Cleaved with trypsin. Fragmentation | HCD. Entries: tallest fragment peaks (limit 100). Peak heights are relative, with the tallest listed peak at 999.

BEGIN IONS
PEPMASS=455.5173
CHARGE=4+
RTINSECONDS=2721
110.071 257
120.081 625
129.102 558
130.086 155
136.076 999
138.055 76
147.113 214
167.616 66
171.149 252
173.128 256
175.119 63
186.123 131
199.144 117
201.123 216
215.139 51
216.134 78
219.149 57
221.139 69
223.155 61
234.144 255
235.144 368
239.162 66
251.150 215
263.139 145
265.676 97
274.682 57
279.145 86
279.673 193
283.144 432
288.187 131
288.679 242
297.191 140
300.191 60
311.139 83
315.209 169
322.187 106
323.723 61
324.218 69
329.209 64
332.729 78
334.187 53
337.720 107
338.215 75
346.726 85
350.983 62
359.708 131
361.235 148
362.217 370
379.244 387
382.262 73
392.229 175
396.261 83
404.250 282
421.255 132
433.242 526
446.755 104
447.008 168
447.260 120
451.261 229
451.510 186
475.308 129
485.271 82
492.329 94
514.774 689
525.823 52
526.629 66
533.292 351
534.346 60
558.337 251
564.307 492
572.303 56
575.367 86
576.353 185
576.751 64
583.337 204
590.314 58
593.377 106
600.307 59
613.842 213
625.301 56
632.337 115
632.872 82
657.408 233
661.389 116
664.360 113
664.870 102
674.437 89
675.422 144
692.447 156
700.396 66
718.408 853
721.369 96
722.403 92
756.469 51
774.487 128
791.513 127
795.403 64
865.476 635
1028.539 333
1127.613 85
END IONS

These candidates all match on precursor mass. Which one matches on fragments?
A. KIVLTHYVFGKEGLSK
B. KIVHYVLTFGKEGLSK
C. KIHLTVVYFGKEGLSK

Choice C, KIHLTVVYFGKEGLSK.

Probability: 99%
Assignments:
- 147.113: y1
- 234.144: y2
- 404.250: y4
- 533.292: y5
- 661.389: y6
- 718.408: y7
- 359.708: y7^2+
- 865.476: y8
- 433.242: y8^2+
- 1028.539: y9
- 514.774: y9^2+
- 1127.613: y10
- 564.307: y10^2+
- 613.842: y11^2+
- 664.360: y12^2+
- 526.629: y14^3+
- 379.244: b3
- 492.329: b4
- 593.377: b5
- 297.191: b5^2+
- 692.447: b6
- 346.726: b6^2+
- 791.513: b7
- 396.261: b7^2+
- 129.102: y1-18
- 130.086: y1-17
- 216.134: y2-18
- 700.396: y7-18
- 361.235: b3-18
- 362.217: b3-17
- 575.367: b5-18
- 576.353: b5-17
- 288.187: b5-18^2+
- 288.679: b5-17^2+
- 674.437: b6-18
- 675.422: b6-17
- 337.720: b6-18^2+
- 338.215: b6-17^2+
- 774.487: b7-17
- 451.261: precursor-17^4+
- 171.149: int VV-28
- 173.128: int TV-28
- 186.123: int GK
- 199.144: int VV
- 201.123: int TV
- 215.139: int LT
- 223.155: int IH-28
- 235.144: int VY-28
- 251.150: int IH
- 263.139: int VY
- 283.144: int YF-28
- 300.191: int TVV
- 311.139: int YF
- 110.071: imm(H)
- 120.081: imm(F)
- 136.076: imm(Y)
- 451.510: precursor-17^4+ iso1